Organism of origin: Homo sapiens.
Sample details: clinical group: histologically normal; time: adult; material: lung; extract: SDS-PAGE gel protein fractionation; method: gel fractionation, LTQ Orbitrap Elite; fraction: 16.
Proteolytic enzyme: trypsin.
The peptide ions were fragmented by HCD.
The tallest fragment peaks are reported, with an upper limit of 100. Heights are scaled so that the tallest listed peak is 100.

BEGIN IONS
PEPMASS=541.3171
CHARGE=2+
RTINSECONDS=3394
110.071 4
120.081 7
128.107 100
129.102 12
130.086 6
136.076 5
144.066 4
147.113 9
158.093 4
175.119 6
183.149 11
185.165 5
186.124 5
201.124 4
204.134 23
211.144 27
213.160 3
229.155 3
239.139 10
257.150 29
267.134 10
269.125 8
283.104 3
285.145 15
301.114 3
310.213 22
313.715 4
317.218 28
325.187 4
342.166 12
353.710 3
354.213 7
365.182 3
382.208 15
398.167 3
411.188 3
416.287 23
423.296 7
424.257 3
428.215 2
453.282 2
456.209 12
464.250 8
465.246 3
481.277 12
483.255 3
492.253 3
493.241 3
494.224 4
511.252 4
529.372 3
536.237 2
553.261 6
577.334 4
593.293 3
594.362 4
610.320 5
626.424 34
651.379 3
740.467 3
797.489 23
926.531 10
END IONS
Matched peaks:
147.113 y1
204.134 y2
317.218 y3
416.287 y4
529.372 y5
626.424 y6
313.715 y6++
740.467 y7
797.489 y8
926.531 y9
285.145 b2
342.166 b3
456.209 b4
553.261 b5
129.102 y1-H2O
130.086 y1-NH3
186.124 y2-H2O
267.134 b2-H2O
536.237 b5-NH3
128.107 a1
257.150 a2
428.215 a4
183.149 int PI-CO
185.165 int IV-CO
211.144 int PI
213.160 int IV
269.125 int GNP
283.104 int EGN-H2O
301.114 int EGN
310.213 int PIV
325.187 int NPI
382.208 int GNPI
398.167 int EGNP
423.296 int PIVL
424.257 int NPIV
Interpretation: [Acetyl]-LEGNPIVLGK
ID confidence: very strong
Modified residues: acetylation on the N-terminus | Calculated mass: 1080.6179 Da | Error: +1.6 ppm | Share of listed intensity explained: 80% | From protein: Mimecan (OGN, P20774) | Location: 272-281 | Protein's organism: Homo sapiens | Order not shown by the fragments: none